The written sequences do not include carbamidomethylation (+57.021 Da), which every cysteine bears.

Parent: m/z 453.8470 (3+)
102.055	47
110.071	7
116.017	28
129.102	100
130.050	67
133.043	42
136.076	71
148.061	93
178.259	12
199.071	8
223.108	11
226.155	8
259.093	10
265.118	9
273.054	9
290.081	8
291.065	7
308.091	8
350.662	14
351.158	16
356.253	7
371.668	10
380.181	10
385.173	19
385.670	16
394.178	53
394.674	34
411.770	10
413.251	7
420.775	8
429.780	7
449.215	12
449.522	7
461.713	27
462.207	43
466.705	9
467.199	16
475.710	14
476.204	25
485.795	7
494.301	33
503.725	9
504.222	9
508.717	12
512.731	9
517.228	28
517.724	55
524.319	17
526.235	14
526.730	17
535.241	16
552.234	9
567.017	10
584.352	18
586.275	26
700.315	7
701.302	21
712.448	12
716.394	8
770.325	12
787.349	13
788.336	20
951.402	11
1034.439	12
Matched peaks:
148.061	y1
136.076	immonium Y
130.050	y1-H2O
517.724	b8-H2O++
102.055	immonium E
133.043	immonium C(cam)
394.674	b6++
586.275	b4
476.204	b7++
701.302	b5
788.336	b6
526.730	b8++
351.158	b5++
467.199	b7-H2O++
385.670	b6-H2O++
770.325	b6-H2O
1034.439	b8-H2O
449.215	b3
951.402	b7
265.118	a2
290.081	y2-H2O
308.091	y2
110.071	immonium H
Putative peptide: YERHN(deam)SYTCE (95%)
PTMs: deamidation on N5 | Formula: C56H78N16O22S | Theoretical neutral mass: 1358.5197 Da | Matched intensity: 49% | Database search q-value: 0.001 | Observed mass: 1358.519 Da | Residues whose order the peaks leave open: Y1-R3

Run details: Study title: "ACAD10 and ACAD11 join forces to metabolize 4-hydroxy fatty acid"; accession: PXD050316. Material from Homo sapiens was analysed. Sample conditions: material: cell lysate affinity pull-down; extract: anti-HA pull-down. Proteins were digested with Glu-C. Spectra from Orbitrap Fusion Lumos, fragmentation method HCD.